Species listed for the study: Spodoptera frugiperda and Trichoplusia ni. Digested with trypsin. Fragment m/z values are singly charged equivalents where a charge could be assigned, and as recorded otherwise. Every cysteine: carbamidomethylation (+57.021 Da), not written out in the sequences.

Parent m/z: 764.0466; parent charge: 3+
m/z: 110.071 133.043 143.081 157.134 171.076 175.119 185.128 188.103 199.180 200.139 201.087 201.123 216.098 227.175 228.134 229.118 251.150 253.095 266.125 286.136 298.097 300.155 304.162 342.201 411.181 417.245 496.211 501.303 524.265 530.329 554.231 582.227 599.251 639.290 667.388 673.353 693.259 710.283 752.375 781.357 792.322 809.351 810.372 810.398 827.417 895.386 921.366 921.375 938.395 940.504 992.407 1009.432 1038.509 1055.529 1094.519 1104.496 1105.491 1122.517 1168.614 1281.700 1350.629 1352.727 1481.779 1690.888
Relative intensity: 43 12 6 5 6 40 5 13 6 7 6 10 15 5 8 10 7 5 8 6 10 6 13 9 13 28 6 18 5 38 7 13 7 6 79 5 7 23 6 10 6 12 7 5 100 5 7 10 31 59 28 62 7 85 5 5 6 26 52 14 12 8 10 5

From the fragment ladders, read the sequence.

Precursor (3+) at m/z 764.0466: neutral mass 2289.118 Da.

y-ion series, C-terminus onward, starting at 19.018 (water plus a proton):
y1 175.119: +156.101 = R
y2 304.162: +129.043 = E
y3 417.245: +113.083 = L/I
y4 530.329: +113.084 = L/I
y5 667.388: +137.059 = H
y6 827.417: +160.029 = C(+57.02)
y7 940.504: +113.087 = L/I
y8 1055.529: +115.025 = D
y9 1168.614: +113.085 = L/I
y10 1281.700: +113.086 = L/I
y11 1352.727: +71.027 = A
y12 1481.779: +129.052 = E
Beyond the last y ion, up to the whole peptide (MH+): 808.35 = unidentified residues

Beginning at a proton (1.007), read the b ions from the N-terminus:
b2 216.098: +215.091 = perhaps N + T, or Q + S (order unknown)
b? 582.227: +366.129 = unidentified residues
b? 710.283: +128.056 = Q
b? 809.351: +99.068 = V
b? 938.395: +129.044 = E
b? 1009.432: +71.037 = A
b? 1122.517: +113.085 = L/I
b? 1350.629: +228.112 = perhaps D + L/I, or E + V, or M + P (order unknown)

From these steps alone: {215.091}{366.129}QVEALLDLCHLLER. I and L are not distinguished.

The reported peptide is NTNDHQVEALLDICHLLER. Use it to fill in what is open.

NT weighs 215.091, for the gap of 215.091.
NDH weighs 366.129, for the gap of 366.129.
Peptide mass: 2289.117 Da (calculated).

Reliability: 99%
Peaks accounted for: 175.119 y1 +R, 304.162 y2 +E, 417.245 y3 +L, 530.329 y4 +L, 667.388 y5 +H, 827.417 y6 +C, 940.504 y7 +I, 1055.529 y8 +D, 1168.614 y9 +L, 1281.700 y10 +L, 1352.727 y11 +A, 1481.779 y12 +E, 216.098 b2 +NT, 582.227 b5 +NDH, 710.283 b6 +Q, 809.351 b7 +V, 938.395 b8 +E, 1009.432 b9 +A, 1122.517 b10 +L, 1350.629 b12 +LD, 810.398 y6-NH3, 1038.509 y8-NH3, 1690.888 y14-H2O, 693.259 b6-NH3, 792.322 b7-NH3, 921.366 b8-NH3, 992.407 b9-NH3, 496.211 b9-H2O^2+, 1104.496 b10-H2O, 1105.491 b10-NH3, 188.103 a2, 554.231 a5, 781.357 a7, 1094.519 a10, 157.134 internal-AL-CO, 185.128 internal-AL, 199.180 internal-LL-CO, 200.139 internal-QV-CO, 201.087 internal-EA, 201.123 internal-VE-CO, 227.175 internal-LL, 228.134 internal-QV, 229.118 internal-VE, 251.150 internal-HL, 253.095 internal-DH, 266.125 internal-HQ, 298.097 internal-CH, 300.155 internal-VEA, 342.201 internal-LLD, 411.181 internal-ICH, 524.265 internal-ICHL, 110.071 imm H, 133.043 imm C(cam)